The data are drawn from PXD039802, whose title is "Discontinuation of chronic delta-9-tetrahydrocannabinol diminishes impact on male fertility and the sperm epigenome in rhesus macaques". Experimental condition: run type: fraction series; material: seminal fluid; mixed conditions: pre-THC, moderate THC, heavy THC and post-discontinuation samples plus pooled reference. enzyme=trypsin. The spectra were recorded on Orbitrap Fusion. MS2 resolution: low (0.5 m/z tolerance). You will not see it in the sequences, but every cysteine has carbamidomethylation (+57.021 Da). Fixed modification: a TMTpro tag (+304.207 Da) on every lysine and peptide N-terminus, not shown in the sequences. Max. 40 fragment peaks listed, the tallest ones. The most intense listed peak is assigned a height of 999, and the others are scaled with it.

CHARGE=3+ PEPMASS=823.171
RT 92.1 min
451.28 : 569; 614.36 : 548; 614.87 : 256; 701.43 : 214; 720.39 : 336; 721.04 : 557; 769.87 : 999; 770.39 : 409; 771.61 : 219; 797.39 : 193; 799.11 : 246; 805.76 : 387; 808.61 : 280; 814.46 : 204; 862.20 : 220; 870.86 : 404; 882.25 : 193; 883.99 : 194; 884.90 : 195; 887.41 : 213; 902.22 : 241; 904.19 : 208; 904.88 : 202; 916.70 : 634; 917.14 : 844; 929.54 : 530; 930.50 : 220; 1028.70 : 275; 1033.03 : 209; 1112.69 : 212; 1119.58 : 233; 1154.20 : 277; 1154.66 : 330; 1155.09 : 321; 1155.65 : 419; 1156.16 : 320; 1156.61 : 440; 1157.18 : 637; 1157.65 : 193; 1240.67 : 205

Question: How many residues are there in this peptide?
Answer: Length: 14 residues.

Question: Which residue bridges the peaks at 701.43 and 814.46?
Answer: The two peaks differ by 113.03; this matches leucine or isoleucine (L/I), residue mass 113.08.

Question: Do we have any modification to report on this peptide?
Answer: No, none to report.

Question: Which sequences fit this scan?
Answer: VLALLDVPDKSQEK
Reliability: 0.99

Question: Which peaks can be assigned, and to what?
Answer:
451.28 y1
614.36 y5++
720.39 y7++
769.87 y8++
883.99 y10++
1033.03 y13++
701.43 b4
814.46 b5
929.54 b6
1028.70 b7
1240.67 b9
930.50 b6 13C

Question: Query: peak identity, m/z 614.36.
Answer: The ion at m/z 614.36 is y5++, corresponding to the last 5 residues (KSQEK), charge 2+.